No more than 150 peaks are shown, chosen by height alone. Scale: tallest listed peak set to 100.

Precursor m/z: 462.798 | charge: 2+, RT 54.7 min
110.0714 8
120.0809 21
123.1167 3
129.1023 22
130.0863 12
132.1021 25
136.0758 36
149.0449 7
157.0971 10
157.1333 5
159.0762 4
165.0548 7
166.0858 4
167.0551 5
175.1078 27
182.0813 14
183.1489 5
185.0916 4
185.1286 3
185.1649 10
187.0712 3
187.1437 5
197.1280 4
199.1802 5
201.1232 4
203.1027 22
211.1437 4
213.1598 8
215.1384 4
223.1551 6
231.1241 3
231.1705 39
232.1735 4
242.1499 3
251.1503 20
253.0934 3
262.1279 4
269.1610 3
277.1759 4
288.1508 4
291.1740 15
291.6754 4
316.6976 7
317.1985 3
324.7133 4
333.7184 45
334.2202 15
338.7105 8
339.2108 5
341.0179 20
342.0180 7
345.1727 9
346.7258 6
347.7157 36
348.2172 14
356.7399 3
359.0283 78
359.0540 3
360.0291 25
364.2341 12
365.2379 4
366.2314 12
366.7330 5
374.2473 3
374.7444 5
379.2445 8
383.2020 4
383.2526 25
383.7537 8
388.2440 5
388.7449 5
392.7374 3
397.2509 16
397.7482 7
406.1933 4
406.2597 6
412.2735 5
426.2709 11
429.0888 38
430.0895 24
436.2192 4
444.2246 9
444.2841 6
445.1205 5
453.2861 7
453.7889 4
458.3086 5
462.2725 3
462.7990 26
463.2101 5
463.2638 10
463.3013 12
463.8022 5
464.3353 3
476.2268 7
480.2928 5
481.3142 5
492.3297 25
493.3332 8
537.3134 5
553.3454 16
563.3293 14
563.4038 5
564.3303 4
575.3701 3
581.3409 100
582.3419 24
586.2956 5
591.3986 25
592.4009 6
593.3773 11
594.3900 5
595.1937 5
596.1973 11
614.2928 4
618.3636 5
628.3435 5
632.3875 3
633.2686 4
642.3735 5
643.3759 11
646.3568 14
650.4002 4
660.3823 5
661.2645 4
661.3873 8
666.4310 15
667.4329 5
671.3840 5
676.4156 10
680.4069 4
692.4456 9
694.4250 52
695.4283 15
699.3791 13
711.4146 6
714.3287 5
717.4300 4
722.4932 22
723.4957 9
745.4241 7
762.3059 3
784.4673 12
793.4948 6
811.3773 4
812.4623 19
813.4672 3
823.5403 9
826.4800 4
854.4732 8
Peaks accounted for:
immonium H 110.07
y1 132.10
a2 175.11
b2-H2O 185.09
b2 203.10
y2-H2O 213.16
y2 231.17
y2 13C 232.17
b5²⁺ 291.17
b5²⁺ 13C 291.68
b6-H2O²⁺ 338.71
b6-H2O²⁺ 13C 339.21
b6²⁺ 347.72
b6²⁺ 13C 348.22
int LHI 364.23
int LHI 13C 365.24
int KLH 379.24
b7-H2O²⁺ 388.24
b7-H2O²⁺ 13C 388.74
b7²⁺ 397.25
y7²⁺ 412.27
b4-H2O 426.27
b4 444.28
precursor²⁺ 462.80
y4-H2O 463.30
int TKLH 480.29
y4 481.31
int KLHI 492.33
int KLHI 13C 493.33
a5 553.35
b5-H2O 563.33
b5-H2O 13C 564.33
b5 581.34
b5 13C 582.34
a6 666.43
a6 13C 667.43
b6-H2O 676.42
b6 694.43
b6 13C 695.43
y6 722.49
y6 13C 723.50
b7 793.49
y7 823.54
First choice: TTKLHIVL - 99%
Modifications: none
Molecular formula: C43H77N11O11
Theoretical neutral mass: 923.5804 Da
Explained intensity: 42%
Cleavages seen: 6 of 7
From protein: Toll-like receptor 10 (TLR10, Q9BXR5)
Order not shown by the fragments: K3-L4

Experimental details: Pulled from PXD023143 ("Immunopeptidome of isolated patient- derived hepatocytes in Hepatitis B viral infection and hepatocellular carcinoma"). The sample material stems from Homo sapiens. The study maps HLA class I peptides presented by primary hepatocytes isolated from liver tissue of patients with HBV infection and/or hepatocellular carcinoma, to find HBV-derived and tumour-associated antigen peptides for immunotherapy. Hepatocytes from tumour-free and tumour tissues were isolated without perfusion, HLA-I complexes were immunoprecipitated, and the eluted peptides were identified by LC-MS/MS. Recorded for this sample: extract: HLA-I bound peptides (immunoprecipitation). Undigested sample; no protease applied. Acquisition details: instrument Orbitrap Fusion Lumos, fragmentation HCD.